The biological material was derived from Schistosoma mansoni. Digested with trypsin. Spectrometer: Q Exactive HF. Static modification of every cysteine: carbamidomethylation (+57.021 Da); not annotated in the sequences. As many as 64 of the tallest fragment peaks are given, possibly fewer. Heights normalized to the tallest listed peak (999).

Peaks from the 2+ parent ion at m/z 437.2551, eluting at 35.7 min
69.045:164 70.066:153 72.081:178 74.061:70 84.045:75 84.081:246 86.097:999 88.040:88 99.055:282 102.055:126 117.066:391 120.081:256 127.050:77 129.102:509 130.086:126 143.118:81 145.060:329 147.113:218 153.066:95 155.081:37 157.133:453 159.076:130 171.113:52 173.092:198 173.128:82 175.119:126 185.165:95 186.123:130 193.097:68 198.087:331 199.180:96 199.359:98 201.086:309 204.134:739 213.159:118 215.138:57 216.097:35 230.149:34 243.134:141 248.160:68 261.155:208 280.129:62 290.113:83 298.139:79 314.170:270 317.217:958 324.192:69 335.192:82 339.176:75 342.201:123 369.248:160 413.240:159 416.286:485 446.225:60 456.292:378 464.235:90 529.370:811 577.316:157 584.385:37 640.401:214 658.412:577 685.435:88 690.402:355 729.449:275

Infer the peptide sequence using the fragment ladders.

A precursor at m/z 437.2551 with charge 2+ means a neutral mass of 872.496 Da.

The y-ion series, read from the C-terminus, with a start of 19.018 (water plus a proton):
y1 147.113: +128.095 = K
y2 204.134: +57.021 = G
y3 317.217: +113.083 = L/I
y4 416.286: +99.069 = V
y5 529.370: +113.084 = L/I
y6 658.412: +129.042 = E
y7 729.449: +71.037 = A
Spacing between the final y ion and MH+: 144.05 = a mass that would fit G + S

From a start of one proton (1.007), the b ions read from the N-terminal end:
b2 145.060: +144.053 = a mass that would fit G + S
b3 216.097: +71.037 = A

These steps get as far as (144.053 Da)AELVLGK, leaving the gaps open. I and L are not distinguished.

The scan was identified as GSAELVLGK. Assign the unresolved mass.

144.053 Da is GS, whose residues add up to 144.053.
The whole peptide comes to 872.497 Da, against 872.496 measured.

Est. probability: 0.99
What each peak is: {"86.097": "immonium L/I", "317.217": "y3", "529.370": "y5", "204.134": "y2", "658.412": "y6", "129.102": "y1-H2O", "416.286": "y4", "117.066": "a2", "198.087": "b3-H2O", "145.060": "b2", "201.086": "int(AE)", "729.449": "y7", "314.170": "int(AEL)", "84.081": "immonium K-NH3", "147.113": "y1", "640.401": "y6-H2O", "173.092": "int(AE-CO)", "72.081": "immonium V", "413.240": "int(AELV)", "243.134": "int(EL)", "186.123": "y2-H2O", "159.076": "int(SA)", "130.086": "y1-NH3", "102.055": "immonium E", "342.201": "int(ELV)", "213.159": "int(LV)", "185.165": "int(LV-CO)", "143.118": "int(LG-CO)", "127.050": "b2-H2O", "84.045": "immonium E-H2O", "324.192": "int(ELV-H2O)", "215.138": "int(EL-CO)", "171.113": "int(LG)", "216.097": "b3"}